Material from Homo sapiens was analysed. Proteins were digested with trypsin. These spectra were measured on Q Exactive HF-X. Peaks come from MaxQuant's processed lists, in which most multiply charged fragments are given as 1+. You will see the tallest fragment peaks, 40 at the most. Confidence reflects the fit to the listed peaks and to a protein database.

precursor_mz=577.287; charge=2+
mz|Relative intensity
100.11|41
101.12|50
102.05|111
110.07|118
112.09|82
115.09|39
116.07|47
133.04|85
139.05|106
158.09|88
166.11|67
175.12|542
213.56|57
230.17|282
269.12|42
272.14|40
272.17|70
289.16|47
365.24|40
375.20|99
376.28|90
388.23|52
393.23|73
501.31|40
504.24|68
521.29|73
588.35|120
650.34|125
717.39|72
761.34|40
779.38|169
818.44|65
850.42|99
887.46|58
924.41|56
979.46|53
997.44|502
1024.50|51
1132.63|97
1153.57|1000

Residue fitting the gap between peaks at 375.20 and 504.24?
Observed 129.04, residue mass 129.04, matched to glutamate (E).

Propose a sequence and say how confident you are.
[TMT6plex]-YQEEAER
Probability: 98%

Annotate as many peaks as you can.
ion	m/z
imm(E)	102.05
imm(R-17)	112.09
y1-17	158.09
y1	175.12
tag ion	230.17
a1	365.24
y3	375.20
b1	393.23
y4	504.24
b2	521.29
b3	650.34
y6	761.34
b4	779.38
b5	850.42
b6	979.46
prec	1153.57

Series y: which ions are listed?
y1, y3, y4 and y6.